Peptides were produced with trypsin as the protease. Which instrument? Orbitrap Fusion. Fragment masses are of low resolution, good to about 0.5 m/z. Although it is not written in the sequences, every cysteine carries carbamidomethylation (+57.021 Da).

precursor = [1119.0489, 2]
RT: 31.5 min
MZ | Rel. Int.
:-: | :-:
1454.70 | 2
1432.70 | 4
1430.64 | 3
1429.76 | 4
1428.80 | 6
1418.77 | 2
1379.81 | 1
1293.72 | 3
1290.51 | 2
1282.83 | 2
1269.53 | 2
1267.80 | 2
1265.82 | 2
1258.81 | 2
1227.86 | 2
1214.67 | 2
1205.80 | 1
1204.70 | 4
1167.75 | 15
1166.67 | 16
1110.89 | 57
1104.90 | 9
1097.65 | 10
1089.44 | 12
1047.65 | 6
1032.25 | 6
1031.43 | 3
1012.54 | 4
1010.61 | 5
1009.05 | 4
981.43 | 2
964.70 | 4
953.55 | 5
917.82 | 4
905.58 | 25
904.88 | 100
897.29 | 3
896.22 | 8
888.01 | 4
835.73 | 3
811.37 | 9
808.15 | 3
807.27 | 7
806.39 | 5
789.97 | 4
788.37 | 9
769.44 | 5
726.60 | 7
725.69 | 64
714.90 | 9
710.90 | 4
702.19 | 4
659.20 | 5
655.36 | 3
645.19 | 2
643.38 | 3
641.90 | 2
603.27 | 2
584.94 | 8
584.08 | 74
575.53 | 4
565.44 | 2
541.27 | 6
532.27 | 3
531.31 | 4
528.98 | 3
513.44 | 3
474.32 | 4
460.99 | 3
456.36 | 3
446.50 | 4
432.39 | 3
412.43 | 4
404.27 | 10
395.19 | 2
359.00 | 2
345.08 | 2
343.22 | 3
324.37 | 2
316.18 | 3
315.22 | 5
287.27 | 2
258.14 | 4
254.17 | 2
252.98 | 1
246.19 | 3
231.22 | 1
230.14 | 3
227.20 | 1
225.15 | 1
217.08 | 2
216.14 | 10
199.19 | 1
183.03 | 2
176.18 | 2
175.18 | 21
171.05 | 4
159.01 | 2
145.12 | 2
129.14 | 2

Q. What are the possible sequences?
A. SGAVDTQEPADLREQVHSAAR
Probability: 99%

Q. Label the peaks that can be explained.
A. y1 +R 175.18, y2 +A 246.19, y4 +SA 404.27, y5 +H 541.27, y10 1166.67, y10(2+) 584.08, y13(2+) +PAD 725.69, y14(2+) +E 789.97, y16(2+) +TQ 904.88, b2 +SG 145.12, b3 +A 216.14, b4 +V 315.22, b6 +DT 531.31, b7 +Q 659.20, b8 +E 788.37, y13-NH3 1432.70, a4 287.27, p-NH3(2+) 1110.89

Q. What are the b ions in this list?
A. b2, b3, b4, b6, b7 and b8.